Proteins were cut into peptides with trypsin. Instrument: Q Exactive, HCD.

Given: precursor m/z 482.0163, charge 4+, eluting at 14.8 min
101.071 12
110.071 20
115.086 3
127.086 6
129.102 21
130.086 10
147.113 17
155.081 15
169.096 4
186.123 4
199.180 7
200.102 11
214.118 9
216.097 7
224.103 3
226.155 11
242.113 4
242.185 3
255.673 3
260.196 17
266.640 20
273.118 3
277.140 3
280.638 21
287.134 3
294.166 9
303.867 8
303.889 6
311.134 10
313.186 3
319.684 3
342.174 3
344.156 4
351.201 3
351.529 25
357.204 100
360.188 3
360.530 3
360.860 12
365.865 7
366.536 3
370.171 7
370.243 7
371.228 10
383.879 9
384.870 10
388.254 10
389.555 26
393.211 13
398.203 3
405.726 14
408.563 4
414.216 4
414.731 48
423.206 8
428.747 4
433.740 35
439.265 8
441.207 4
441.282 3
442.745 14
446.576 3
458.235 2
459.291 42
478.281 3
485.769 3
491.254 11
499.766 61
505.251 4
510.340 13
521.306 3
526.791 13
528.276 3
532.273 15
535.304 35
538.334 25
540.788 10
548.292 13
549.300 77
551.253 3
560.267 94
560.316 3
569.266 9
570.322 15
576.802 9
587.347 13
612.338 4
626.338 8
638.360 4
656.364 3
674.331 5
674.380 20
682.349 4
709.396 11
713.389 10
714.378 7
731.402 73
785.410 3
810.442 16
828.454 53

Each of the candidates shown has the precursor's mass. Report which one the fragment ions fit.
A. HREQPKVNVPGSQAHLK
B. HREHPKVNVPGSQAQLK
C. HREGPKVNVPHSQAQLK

Select B (HREHPKVNVPGSQAQLK). Matched fragment ions of the b and y series: 5 for A, 20 for B and 9 for C.

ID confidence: 99%
Interpreted peaks:
560.267	b4
549.300	b9^2+
731.402	y7
499.766	b8^2+
828.454	y8
414.731	y8^2+
459.291	y4
433.740	b7-H2O^2+
538.334	PKVNV internal
129.102	y1-H2O
280.638	b4^2+
674.380	y6
110.071	imm. H
260.196	y2
147.113	y1
810.442	y8-H2O
570.322	y5-NH3
532.273	a4
155.081	PG internal
442.745	b7^2+
405.726	y8-H2O^2+
393.211	b6^2+
587.347	y5
101.071	imm. Q
226.155	PK internal
200.102	QA internal
491.254	b8-NH3^2+
713.389	y7-H2O
540.788	b9-NH3^2+
130.086	y1-NH3
388.254	y3
371.228	y3-NH3
214.118	VN internal
569.266	PGSQAQ internal
294.166	b2
423.206	b3
439.265	PKVN internal
626.338	b11^2+
370.171	PGSQ internal
714.378	y7-NH3
370.243	y3-H2O
216.097	SQ internal
127.086	PG-CO internal
441.207	PGSQA internal
344.156	GSQA internal
186.123	VN-CO internal
242.113	PGS internal
656.364	y6-H2O
287.134	SQA internal
441.282	y4-H2O
785.410	b6
273.118	GSQ internal
313.186	VNV internal
277.140	b2-NH3
366.536	b9^3+
224.103	PGS-H2O internal
242.185	y2-H2O